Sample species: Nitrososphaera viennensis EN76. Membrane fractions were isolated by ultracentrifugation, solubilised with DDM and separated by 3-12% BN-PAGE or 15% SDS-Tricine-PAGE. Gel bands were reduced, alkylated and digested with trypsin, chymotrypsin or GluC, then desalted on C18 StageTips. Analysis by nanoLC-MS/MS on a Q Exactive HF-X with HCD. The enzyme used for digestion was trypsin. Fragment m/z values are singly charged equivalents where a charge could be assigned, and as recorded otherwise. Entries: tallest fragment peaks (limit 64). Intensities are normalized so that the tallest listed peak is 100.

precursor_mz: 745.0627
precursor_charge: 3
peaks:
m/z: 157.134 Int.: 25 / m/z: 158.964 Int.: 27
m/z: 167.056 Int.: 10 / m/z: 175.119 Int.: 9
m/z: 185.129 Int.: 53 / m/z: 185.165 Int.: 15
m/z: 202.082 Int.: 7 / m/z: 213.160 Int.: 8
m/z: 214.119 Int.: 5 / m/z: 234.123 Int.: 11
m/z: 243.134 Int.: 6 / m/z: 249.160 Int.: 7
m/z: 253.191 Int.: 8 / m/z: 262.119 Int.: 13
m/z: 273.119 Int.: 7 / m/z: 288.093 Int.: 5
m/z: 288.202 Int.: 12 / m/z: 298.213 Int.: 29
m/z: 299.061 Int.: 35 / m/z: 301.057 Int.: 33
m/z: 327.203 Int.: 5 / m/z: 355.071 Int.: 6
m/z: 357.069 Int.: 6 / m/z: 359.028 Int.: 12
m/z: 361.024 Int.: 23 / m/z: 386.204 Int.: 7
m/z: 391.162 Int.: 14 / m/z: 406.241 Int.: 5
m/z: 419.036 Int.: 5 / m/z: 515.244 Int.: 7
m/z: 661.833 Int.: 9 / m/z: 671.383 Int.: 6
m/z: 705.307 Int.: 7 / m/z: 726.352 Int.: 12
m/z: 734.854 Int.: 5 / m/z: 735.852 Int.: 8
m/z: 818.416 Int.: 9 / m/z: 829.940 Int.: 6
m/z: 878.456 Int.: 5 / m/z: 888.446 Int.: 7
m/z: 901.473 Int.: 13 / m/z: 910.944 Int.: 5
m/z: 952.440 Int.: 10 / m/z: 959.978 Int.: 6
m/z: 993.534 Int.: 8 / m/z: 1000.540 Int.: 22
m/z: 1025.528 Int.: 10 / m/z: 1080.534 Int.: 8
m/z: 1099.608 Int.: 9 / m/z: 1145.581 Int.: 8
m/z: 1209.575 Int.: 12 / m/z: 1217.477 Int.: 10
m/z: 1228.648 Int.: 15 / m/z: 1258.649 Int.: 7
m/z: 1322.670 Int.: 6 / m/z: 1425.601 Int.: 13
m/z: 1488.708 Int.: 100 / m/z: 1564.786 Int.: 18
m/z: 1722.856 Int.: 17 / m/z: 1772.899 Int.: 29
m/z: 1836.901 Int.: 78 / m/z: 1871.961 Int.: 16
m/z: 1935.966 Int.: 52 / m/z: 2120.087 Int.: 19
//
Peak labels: 175.12 y1, 288.20 y2, 952.44 y8, 1080.53 y9, 1209.58 y10, 1322.67 y11, 661.83 y11 2+, 726.35 y12 2+, 1564.79 y13, 818.42 y14 2+, 1722.86 y15, 1836.90 y16, 1935.97 y17, 2120.09 y19, 185.13 b2, 298.21 b3, 829.94 b15 2+, 888.45 y8-CH4SO, 1145.58 y10-CH4SO, 1772.90 y16-CH4SO, 1871.96 y17-CH4SO, 959.98 y17-NH3 2+, 157.13 a2, 273.12 internal NSA, 327.20 internal LVN, 386.20 internal NSAL
Leading candidate: IALVNSALEIEKTEM[+15.9949]SAEIR
Estimated probability: 99%
Mods: oxidation on M15
Intensity explained: 48%
Backbone bonds with an ion: 15 of 19
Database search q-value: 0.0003
From protein: Archaeal thermosome (ths5, A0A060HJE7)
Position in protein: 244-263
Species: Nitrososphaera viennensis